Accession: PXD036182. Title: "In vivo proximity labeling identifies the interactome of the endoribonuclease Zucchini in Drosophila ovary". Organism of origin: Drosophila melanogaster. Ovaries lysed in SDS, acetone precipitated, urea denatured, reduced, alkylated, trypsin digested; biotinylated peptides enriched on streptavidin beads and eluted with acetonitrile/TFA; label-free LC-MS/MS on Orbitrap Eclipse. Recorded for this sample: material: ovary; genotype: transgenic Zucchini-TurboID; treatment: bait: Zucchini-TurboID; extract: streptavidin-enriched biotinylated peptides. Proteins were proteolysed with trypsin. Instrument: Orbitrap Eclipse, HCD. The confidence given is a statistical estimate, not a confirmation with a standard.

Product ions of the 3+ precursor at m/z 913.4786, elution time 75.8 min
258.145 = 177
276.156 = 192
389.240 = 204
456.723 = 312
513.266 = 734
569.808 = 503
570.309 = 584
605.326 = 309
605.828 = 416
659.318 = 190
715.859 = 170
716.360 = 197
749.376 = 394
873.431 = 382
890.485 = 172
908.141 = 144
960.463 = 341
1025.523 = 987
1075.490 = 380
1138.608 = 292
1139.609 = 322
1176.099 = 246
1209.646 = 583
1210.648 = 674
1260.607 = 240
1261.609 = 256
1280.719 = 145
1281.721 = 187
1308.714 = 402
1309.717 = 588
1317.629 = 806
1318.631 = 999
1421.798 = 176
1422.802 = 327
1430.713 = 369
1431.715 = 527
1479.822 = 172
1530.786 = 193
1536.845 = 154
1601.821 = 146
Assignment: [Carbamidomethyl]-MRYVAAYLLAVLGGKDSPANSDLEK
How sure: low
Fragment matches: 1318.631 [y13 13C], 1025.523 [b8], 1317.629 [y13], 513.266 [b8^2+], 1210.648 [b10 13C], 1309.717 [b11 13C], 570.309 [b9^2+ 13C], 1209.646 [b10], 1431.715 [y14 13C], 569.808 [b9^2+], 605.828 [b10^2+ 13C], 1308.714 [b11], 749.376 [b6], 873.431 [y8], 1075.490 [y10], 1430.713 [y14], 960.463 [y9], 1139.609 [b9 13C], 456.723 [b7^2+], 605.326 [b10^2+], 1138.608 [b9], 1261.609 [y12 13C], 1260.607 [y12], 389.240 [y3], 716.360 [y14^2+ 13C], 276.156 [y2], 659.318 [y13^2+], 1281.721 [a11 13C], 258.145 [y2-H2O], 1421.798 [b12], 715.859 [y14^2+], 1280.719 [a11]